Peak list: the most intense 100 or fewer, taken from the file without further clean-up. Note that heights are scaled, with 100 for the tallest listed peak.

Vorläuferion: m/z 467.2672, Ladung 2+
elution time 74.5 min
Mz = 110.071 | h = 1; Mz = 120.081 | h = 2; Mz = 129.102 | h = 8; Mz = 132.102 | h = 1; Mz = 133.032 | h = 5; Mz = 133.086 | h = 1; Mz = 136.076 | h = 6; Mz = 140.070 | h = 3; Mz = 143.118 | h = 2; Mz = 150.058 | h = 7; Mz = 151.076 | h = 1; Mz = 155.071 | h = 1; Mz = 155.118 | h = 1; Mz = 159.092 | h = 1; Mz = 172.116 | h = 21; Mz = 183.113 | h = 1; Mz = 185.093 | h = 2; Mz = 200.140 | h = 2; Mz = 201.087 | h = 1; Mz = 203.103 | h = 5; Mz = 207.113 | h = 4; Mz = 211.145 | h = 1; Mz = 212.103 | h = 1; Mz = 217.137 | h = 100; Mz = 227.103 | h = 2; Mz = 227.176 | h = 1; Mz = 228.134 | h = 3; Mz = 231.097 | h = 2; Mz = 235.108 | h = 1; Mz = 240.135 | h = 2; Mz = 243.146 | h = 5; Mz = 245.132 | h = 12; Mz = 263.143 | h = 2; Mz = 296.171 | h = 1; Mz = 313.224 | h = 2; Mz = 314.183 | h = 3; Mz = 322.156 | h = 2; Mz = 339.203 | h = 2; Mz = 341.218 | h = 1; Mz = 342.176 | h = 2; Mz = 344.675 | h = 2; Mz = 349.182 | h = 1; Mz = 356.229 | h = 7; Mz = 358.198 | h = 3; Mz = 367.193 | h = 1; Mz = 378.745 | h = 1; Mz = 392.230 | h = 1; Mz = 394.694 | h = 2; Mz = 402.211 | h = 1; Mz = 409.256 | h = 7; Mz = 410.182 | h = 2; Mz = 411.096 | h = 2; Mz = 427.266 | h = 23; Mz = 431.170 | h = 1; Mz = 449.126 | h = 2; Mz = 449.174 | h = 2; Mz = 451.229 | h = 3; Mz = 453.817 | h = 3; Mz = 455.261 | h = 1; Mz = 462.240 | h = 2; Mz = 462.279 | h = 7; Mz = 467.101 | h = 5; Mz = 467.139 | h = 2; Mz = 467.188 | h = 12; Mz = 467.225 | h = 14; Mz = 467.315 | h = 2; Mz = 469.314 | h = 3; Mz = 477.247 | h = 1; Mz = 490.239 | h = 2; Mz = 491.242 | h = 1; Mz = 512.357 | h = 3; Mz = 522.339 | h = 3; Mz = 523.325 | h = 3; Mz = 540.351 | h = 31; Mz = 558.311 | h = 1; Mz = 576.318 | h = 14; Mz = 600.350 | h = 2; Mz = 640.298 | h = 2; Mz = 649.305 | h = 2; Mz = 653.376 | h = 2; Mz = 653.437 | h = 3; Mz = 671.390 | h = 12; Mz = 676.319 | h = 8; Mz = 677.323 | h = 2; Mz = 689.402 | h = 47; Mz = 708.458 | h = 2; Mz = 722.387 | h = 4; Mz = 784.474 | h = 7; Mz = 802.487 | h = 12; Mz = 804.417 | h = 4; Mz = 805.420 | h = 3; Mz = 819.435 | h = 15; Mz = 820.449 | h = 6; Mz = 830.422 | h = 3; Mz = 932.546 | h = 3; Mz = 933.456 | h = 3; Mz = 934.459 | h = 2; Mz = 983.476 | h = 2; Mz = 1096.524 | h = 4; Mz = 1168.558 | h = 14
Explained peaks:
m/z 150.058: y1+
m/z 263.143: y2+
m/z 462.279: y4+
m/z 576.318: y5+
m/z 689.402: y6+
m/z 802.487: y7+
m/z 245.132: b2+
m/z 600.350: b5+
m/z 671.390: b6+
m/z 784.474: b7+
m/z 653.376: b6-H2O+
m/z 217.137: a2+
m/z 200.140: KA internal
m/z 227.176: IL internal
m/z 228.134: LN internal
m/z 243.146: NK internal
m/z 313.224: KAL internal
m/z 314.183: NKA internal
m/z 341.218: ILN internal
m/z 356.229: LNK internal
m/z 427.266: LNKA internal
m/z 469.314: ILNK internal
Leading candidate: MILNKALM
Reliability: 0.99
Modified residues: none
Elemental formula: C41H76N10O10S2
Calculated monoisotopic mass: 932.5187 Da
Bond coverage: 7 of 7
From protein: HLA class II histocompatibility antigen, DQ alpha 1 chain (HLA-DQA1, P01909)
Residues: 1-8
Organism: Homo sapiens
Neutral mass: 932.520 Da
Likely co-fragmented peptide: TEAYEKWREW [z=3] - b2+ 231.097, y3+ 490.239, y4+ 676.319, y5+ 804.417, y6+ 933.456, y7+ 1096.524

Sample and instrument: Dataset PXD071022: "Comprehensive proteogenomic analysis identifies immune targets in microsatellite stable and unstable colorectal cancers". This one is from Homo sapiens. Sample conditions: material: primary tumor tissue (colon); clinical group: colorectal signet ring cell carcinoma; extract: HLA class I peptides (W6/32 immunoprecipitation). The samples were not digested with a protease. The experiment used Orbitrap Ascend as its mass spectrometer.